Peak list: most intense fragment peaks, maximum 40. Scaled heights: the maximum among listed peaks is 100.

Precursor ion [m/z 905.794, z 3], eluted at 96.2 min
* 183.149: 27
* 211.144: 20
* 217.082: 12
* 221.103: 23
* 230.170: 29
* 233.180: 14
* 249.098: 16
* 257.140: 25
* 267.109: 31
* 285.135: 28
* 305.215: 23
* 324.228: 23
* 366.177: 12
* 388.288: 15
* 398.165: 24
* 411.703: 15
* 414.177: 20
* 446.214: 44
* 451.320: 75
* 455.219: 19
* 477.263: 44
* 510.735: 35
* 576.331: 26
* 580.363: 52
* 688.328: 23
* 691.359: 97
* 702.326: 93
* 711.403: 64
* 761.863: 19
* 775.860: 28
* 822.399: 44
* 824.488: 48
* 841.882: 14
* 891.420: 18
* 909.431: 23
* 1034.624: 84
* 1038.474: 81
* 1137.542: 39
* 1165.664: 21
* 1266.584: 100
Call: [+304.2071]-GDVDMSEVEHFMPILMEK[+304.2071] (near certain)
Chemical formula: C107[13C]14H193N23[15N]4O36S3
Matched intensity: 81%
Source protein: AP-1 complex subunit mu-1 (Ap1m1, Q32Q06)
Organism: Rattus norvegicus
Precursor neutral mass: 2714.360 Da
Residues whose order the peaks leave open: G1-D2, P13-I14
Explained peaks: 183.149: int PI-CO, 211.144: int PI, 217.082: int SE, 249.098: int EH-H2O, 257.140: int HF-CO, 267.109: int EH, 285.135: int HF, 305.215: cleaved tag, 324.228: int PIL, 366.177: int VEH, 414.177: int EHF, 451.320: y1, 477.263: b2, 576.331: b3, 580.363: y2, 691.359: b4, 702.326: b10^2, 711.403: y3, 775.860: b11^2, 822.399: b5, 824.488: y4, 891.420: b6-H2O, 909.431: b6, 1034.624: y6, 1038.474: b7, 1137.542: b8, 1165.664: y7, 1266.584: b9

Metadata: Source species: Rattus norvegicus. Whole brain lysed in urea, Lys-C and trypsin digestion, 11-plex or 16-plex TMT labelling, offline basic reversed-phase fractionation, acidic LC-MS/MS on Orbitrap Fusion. The sample: material: whole brain. The proteins were cleaved with trypsin. Acquisition details: instrument Orbitrap Fusion, fragmentation HCD.